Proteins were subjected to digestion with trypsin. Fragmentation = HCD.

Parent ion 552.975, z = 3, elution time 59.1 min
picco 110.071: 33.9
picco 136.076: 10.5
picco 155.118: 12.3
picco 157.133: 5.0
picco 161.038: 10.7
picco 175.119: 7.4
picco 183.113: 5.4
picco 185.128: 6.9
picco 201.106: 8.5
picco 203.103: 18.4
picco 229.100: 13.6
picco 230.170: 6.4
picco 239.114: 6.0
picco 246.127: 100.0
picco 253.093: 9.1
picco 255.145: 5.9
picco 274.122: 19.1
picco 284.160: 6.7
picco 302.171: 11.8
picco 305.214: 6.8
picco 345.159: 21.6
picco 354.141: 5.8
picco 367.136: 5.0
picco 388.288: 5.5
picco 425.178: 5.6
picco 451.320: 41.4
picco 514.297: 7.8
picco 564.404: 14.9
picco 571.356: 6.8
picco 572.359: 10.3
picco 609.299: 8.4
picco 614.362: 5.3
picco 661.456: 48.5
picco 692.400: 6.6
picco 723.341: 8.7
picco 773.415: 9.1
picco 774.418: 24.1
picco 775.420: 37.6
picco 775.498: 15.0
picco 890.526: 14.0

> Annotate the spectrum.
246.127 = a2 | 661.456 = y3 | 451.320 = y1 | 110.071 = imm. H | 345.159 = b3 | 274.122 = b2 | 775.498 = y4 | 564.404 = y2 | 890.526 = y5 | 253.093 = HD internal | 514.297 = y6++ | 185.128 = LA internal | 305.214 = cleaved tag | 692.400 = y10++ | 239.114 = TH internal | 354.141 = THD internal | 425.178 = ATHD internal | 157.133 = LA-CO internal | 367.136 = HDN internal

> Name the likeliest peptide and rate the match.
C(+57.02)LALATHDNPLK(+304.21) (99%)

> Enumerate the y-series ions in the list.
y1, y2, y3, y4, y5, y6 and y10.